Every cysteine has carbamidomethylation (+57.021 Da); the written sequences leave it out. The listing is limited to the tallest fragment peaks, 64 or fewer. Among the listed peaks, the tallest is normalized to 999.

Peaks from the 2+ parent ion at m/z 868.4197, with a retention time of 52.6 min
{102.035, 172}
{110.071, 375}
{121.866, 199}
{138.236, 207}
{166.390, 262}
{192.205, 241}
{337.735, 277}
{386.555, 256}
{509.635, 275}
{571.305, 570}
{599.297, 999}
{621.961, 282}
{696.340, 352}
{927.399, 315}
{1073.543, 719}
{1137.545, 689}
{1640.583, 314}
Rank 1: HGFSGIPITETGTM[+15.9949]GSK (prob. 0.60); else something unlisted (prob. 0.40)
Observed mass: 1734.825 Da
Assignments: 927.399 (y9), 1137.545 (y11 +PI), 599.297 (b6), 696.340 (b7 +P), 1073.543 (y11-CH4SO), 110.071 (H immonium)

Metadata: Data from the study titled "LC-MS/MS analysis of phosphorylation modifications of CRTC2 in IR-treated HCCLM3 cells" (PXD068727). The biological source of the sample is Homo sapiens. Conditions of this sample: strain: HCCLM3; material: cells; treatment: ionizing irradiation; extract: CRTC2 pull-down, tryptic digest. Proteolysis: trypsin. Recorded with HCD fragmentation (instrument: Orbitrap Eclipse).